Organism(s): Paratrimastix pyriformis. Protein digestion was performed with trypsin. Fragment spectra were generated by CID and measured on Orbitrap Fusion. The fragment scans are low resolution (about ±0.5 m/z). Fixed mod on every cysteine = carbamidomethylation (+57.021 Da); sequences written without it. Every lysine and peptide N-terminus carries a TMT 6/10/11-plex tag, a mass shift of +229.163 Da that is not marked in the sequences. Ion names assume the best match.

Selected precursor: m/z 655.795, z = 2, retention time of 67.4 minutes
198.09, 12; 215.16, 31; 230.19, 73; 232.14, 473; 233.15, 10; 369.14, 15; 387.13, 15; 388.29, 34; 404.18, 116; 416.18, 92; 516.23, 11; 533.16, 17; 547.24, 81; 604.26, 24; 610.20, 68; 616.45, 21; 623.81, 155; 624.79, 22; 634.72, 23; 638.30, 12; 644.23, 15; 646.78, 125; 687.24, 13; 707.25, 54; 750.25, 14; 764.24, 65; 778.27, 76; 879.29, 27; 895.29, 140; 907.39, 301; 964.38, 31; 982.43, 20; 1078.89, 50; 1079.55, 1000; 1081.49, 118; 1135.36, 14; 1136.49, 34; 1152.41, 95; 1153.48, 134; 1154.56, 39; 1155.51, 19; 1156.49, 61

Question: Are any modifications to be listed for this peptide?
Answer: Negative.

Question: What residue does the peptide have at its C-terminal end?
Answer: R (arginine).

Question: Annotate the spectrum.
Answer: y_2 = 232.14, y_4 = 404.18, y_6 = 604.26, y_7 = 764.24, y_8 = 895.29, b_1 = 416.18, b_2 = 547.24, b_3 = 707.25, b_4 = 778.27, b_5 = 907.39, b_6 = 964.38, b_7 = 1079.55, b_8 = 1136.49, y_2-NH3 = 215.16, y_4-NH3 = 387.13, a_1 = 388.29, a_5 = 879.29, precursor-H2O++ = 646.78

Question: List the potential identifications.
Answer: WMCAEGDGR 99%